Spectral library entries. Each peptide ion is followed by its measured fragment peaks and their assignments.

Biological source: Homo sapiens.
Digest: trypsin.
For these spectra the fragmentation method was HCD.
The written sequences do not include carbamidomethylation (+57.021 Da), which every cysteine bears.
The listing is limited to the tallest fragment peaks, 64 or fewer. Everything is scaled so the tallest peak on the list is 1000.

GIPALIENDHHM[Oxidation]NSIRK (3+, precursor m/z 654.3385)
'102.055': 121 = Imm-E
'110.071': 106 = Imm-H
'129.102': 131 = y1-H2O
'130.086': 95 = y1-NH3
'141.102': 377
'143.118': 578 = a2
'147.113': 229 = y1
'157.133': 73
'169.097': 675
'171.112': 127 = b2
'199.071': 71
'226.082': 359
'244.092': 584
'258.144': 65
'282.181': 312 = int. IPA
'294.146': 79
'299.171': 59
'311.171': 192
'339.166': 214 = int. IEN-H2O
'357.177': 88 = int. IEN
'367.271': 73
'376.219': 186
'395.265': 57 = int. IPAL
'396.188': 141
'413.214': 79
'451.235': 59 = y7^2
'470.754': 212
'519.767': 227 = y8^2
'523.254': 174
'524.249': 104
'532.765': 92
'554.938': 115
'576.304': 195
'581.268': 91
'591.632': 60
'591.965': 110
'597.637': 1000 = y15^3
'634.304': 115 = y10^2
'636.295': 56
'666.823': 106 = y11-CH4SO^2
'690.317': 86
'698.822': 304 = y11^2
'702.355': 174
'709.334': 102
'723.366': 173 = y12-CH4SO^2
'747.857': 73
'753.377': 80
'755.364': 435 = y12^2
'766.354': 669
'779.909': 177 = y13-CH4SO^2
'802.902': 71 = y13-H2O^2
'803.400': 93 = y13-NH3^2
'811.906': 472 = y13^2
'815.429': 131 = y14-CH4SO^2
'847.425': 342 = y14^2
'863.953': 163 = y15-CH4SO^2
'877.387': 102
'887.438': 227 = y15-NH3^2
'894.413': 127
'895.952': 351 = y15^2
'934.412': 93
'951.434': 540
'1064.524': 133
'1065.513': 65
Assignment confidence: firm, 99%

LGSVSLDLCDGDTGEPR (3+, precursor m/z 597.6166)
'101.072': 137
'102.056': 300 = Imm-E
'110.072': 150
'120.082': 569
'129.103': 323
'130.087': 153
'131.119': 179
'133.044': 545 = Imm-C(cam)
'136.076': 890
'141.103': 120
'143.118': 211 = a2
'147.113': 353
'157.134': 110
'159.077': 108
'159.093': 132
'159.113': 127
'171.114': 233 = b2
'173.093': 161
'173.129': 511
'175.120': 636 = y1
'183.114': 144
'187.108': 143
'187.145': 276
'189.087': 110
'197.129': 157
'199.182': 158
'201.087': 114
'201.124': 574
'213.088': 106
'215.140': 397
'217.083': 142
'219.175': 108
'229.119': 195
'240.135': 165 = b3-H2O
'242.151': 156
'243.135': 120
'255.146': 170 = y2-NH3
'258.146': 231 = b3
'272.173': 1000 = y2
'276.066': 144
'276.166': 161
'288.204': 150
'298.140': 116 = int. SLD-H2O
'299.141': 147
'316.152': 218 = int. SLD
'339.204': 111 = b4-H2O
'434.218': 269
'458.237': 483 = y4
'503.699': 136 = y9^2
'559.285': 623 = y5
'567.364': 108
'654.353': 125 = b7-H2O
'672.356': 186 = b7
'674.315': 178 = y6
'726.878': 107
'731.333': 319 = y7
'760.346': 756
'792.316': 123
'828.349': 141 = y8-H2O
'846.364': 590 = y8
'859.418': 314
'890.465': 161
'954.463': 225
'1006.383': 195
Assignment confidence: firm, 99%

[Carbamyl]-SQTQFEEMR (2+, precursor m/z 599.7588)
'181.060': 89
'185.092': 36
'198.087': 196
'199.071': 65
'209.204': 188
'212.102': 92 = int. QT-H2O
'216.097': 307
'230.113': 174 = int. QT
'237.199': 59
'238.081': 38
'241.093': 256 = b2-H2O
'259.105': 85 = b2
'282.108': 63
'299.134': 79
'306.159': 313 = y2
'317.144': 70
'323.135': 55
'341.144': 36
'342.140': 128 = b3-H2O
'360.150': 90 = b3
'411.183': 57 = y6-H2O^2
'427.194': 41
'431.673': 36
'435.201': 250 = y3
'444.207': 64
'461.706': 48 = y7-H2O^2
'470.200': 44 = b4-H2O
'477.177': 35
'481.688': 169
'516.732': 72
'517.226': 68
'525.737': 149 = y8-H2O^2
'546.227': 35 = y4-H2O
'551.736': 67
'552.229': 37
'558.838': 36
'559.341': 79
'560.740': 79
'561.234': 47
'564.243': 398 = y4
'569.249': 97
'580.343': 94
'580.818': 109
'585.389': 125
'585.889': 337
'635.270': 35
'693.300': 46 = y5-H2O
'711.311': 1000 = y5
'821.357': 99 = y6-H2O
'822.346': 171 = y6-NH3
'839.369': 559 = y6
'865.312': 42
'922.408': 74 = y7-H2O
'923.379': 43
'940.417': 924 = y7
'962.369': 390
'1036.615': 51
'1040.537': 95
'1051.442': 77 = y8-NH3
'1057.592': 53
'1062.576': 47
'1066.574': 37
'1075.455': 149
'1090.610': 66
Assignment confidence: firm, 99%

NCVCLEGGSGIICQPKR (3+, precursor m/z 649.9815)
'102.056': 80 = Imm-E
'110.072': 65
'112.076': 291
'115.051': 93 = int. GG
'120.082': 65
'129.103': 156
'130.087': 55
'132.077': 658
'133.044': 179 = Imm-C(cam)
'136.076': 216
'143.119': 60
'147.113': 98
'157.134': 85
'158.093': 60 = y1-NH3
'175.120': 268 = y1
'184.072': 80
'185.129': 75
'215.139': 74 = int. LE-CO
'232.113': 135 = int. CV-CO
'243.133': 55 = int. LE
'246.128': 396 = int. CL-CO
'247.087': 152 = a2
'258.055': 107 = b2-NH3
'258.146': 116 = int. SGI
'260.107': 241 = int. CV
'265.131': 87
'266.114': 118
'274.123': 220 = int. CL
'275.082': 1000 = b2
'282.182': 57
'283.141': 314
'286.141': 107
'310.177': 55
'357.123': 84 = b3-NH3
'374.150': 368 = b3
'400.268': 415 = y3
'401.223': 79 = y6^2
'403.165': 149 = int. CLE
'483.224': 61
'486.280': 77 = y8^2
'528.329': 141 = y4
'529.795': 78 = y9^2
'534.180': 79 = b4
'558.305': 96 = y10^2
'586.816': 417 = y11^2
'640.329': 333
'642.332': 176 = y12-H2O^2
'688.358': 510 = y5
'707.880': 305 = y13^2
'778.889': 69 = y14-H2O^2
'779.390': 94 = y14-H2O^2 isotope
'787.895': 659 = y14^2
'801.443': 620 = y6
'837.431': 334 = y15^2
'881.883': 65
'914.532': 82 = y7
'922.442': 73
'971.550': 187 = y8
'1011.513': 120
'1012.517': 130
'1058.587': 82 = y9
'1115.601': 82 = y10
'1172.624': 335 = y11
'1301.669': 223 = y12
Assignment confidence: firm, 99%

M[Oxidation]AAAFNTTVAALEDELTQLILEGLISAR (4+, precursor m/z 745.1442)
'120.081': 41 = Imm-F
'136.076': 32
'175.119': 205 = y1
'191.085': 32 = a2
'199.180': 105 = int. LI-CO
'215.139': 45 = int. LT
'219.080': 154 = b2
'227.175': 44 = int. LI
'230.114': 27 = int. TQ
'242.151': 28 = int. QL
'243.134': 152 = int. LE
'245.077': 83 = int. ED
'246.157': 286 = y2
'290.117': 55 = b3
'300.155': 40 = int. LEG
'332.258': 43
'333.148': 29
'333.188': 831 = y3
'343.199': 32 = int. LTQ
'346.210': 27
'358.162': 44 = int. LED
'361.157': 55 = b4
'428.260': 29 = y4-H2O
'446.272': 541 = y4
'453.214': 38
'462.222': 27
'487.205': 51 = int. LEDE
'497.740': 40
'507.323': 31
'508.222': 87 = b5
'559.353': 177 = y5
'560.364': 51
'569.372': 28
'570.243': 51
'605.242': 33 = b6-NH3
'616.379': 1000 = y6
'618.374': 41
'622.269': 32 = b6
'663.762': 27
'700.340': 34
'723.307': 32 = b7
'742.350': 39
'788.340': 47
'806.354': 156 = b8-H2O
'813.443': 34
'824.366': 40 = b8
'829.394': 36
'841.443': 29
'858.506': 587 = y8
'905.418': 53 = b9-H2O
'923.438': 98 = b9
'971.588': 222 = y9
'983.553': 48 = y18-H2O^2
'984.542': 35
'994.478': 34 = b10
'1013.521': 33
'1048.480': 40 = b11-NH3
'1049.488': 41 = b11-NH3 isotope
'1055.559': 46
'1065.507': 134 = b11
'1070.544': 31
'1085.686': 45
'1240.704': 34
'1840.157': 31
Assignment confidence: firm, 99%